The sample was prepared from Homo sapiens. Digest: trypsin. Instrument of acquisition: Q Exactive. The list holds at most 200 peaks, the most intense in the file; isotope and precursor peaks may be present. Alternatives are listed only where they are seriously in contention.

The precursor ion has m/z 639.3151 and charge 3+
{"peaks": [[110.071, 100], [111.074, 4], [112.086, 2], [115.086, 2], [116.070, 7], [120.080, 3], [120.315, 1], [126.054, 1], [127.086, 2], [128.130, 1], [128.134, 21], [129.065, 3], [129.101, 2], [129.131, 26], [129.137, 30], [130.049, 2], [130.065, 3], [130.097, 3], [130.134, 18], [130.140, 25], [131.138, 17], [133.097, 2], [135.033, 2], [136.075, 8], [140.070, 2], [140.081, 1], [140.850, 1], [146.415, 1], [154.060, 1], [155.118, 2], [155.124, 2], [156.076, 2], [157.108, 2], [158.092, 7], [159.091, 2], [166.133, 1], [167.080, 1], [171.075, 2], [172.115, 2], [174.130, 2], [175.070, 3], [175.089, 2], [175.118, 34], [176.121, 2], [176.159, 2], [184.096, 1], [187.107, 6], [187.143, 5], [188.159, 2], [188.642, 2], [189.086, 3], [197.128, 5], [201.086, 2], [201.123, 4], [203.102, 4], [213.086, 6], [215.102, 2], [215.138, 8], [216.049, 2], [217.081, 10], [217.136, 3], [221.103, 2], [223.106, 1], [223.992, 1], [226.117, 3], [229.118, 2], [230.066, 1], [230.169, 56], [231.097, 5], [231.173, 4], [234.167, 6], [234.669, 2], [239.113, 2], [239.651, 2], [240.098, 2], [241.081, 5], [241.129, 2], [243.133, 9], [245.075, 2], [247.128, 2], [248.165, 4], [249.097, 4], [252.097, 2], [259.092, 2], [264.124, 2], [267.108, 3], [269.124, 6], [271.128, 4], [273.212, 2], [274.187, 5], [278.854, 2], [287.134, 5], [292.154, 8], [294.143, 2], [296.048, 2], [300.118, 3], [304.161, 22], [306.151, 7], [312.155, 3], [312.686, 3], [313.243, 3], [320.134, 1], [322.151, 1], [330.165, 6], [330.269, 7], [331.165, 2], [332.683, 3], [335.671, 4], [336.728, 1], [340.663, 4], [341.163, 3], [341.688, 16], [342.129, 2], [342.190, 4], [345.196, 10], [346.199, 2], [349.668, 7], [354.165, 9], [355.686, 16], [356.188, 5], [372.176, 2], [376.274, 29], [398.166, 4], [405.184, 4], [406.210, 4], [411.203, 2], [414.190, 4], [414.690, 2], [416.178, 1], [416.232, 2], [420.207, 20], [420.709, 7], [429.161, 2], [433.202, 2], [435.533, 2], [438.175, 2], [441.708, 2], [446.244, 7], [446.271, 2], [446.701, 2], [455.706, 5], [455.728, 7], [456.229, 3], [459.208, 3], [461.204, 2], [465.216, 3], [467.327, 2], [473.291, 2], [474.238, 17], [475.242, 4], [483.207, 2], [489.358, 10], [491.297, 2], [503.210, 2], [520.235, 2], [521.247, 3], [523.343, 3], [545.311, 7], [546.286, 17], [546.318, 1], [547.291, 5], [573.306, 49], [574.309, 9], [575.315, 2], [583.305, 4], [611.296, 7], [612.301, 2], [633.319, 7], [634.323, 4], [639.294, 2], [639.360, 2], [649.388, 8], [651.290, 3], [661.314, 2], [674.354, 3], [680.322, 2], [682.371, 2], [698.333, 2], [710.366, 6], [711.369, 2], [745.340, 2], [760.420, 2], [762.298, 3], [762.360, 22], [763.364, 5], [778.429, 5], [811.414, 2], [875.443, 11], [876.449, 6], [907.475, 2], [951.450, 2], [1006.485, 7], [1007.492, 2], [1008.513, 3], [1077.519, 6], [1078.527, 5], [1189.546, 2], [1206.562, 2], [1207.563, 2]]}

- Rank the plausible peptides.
  1. [TMT6plex]-DEHSETIIELSEER | 90%

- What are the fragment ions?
  110.07 Imm-H
230.17 whole tag
175.12 y1
129.14 reporter
129.13 reporter
130.14 reporter
762.36 y6
304.16 y2
128.13 reporter
130.13 reporter
131.14 reporter
474.24 b2
875.44 y7
345.20 b1
446.24 a2
611.30 b3
158.09 y1-17
306.15 b3^2
349.67 b4^2
633.32 y5
330.17 ELS internal
876.45 y7 isotope
287.13 y2-17
455.71 b6-18^2
763.36 y6 isotope
111.07 Imm-H isotope
475.24 b2 isotope
231.17 whole tag isotope
414.19 b5^2
634.32 y5 isotope
583.31 a3
405.18 b5-18^2
340.66 b4-18^2
312.16 ELS-18 internal
459.21 ELSE internal
341.16 b4-18^2 isotope
520.24 y4
112.09 Imm-R-17
433.20 y3
745.34 y6-17
414.69 b5^2 isotope
503.21 y4-17
680.32 b4-18
698.33 b4
176.12 y1 isotope
331.17 ELS internal isotope
157.11 y1-18
612.30 b3 isotope
346.20 b1 isotope
128.13 reporter
416.18 y3-17

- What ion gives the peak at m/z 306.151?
  The signal at m/z 306.151 corresponds to b3^2, namely the first 3 residues (DEH), charge 2+.

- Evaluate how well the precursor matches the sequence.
  Computed m/z 639.3197, giving -7.2 ppm error.

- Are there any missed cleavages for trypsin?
  None were missed.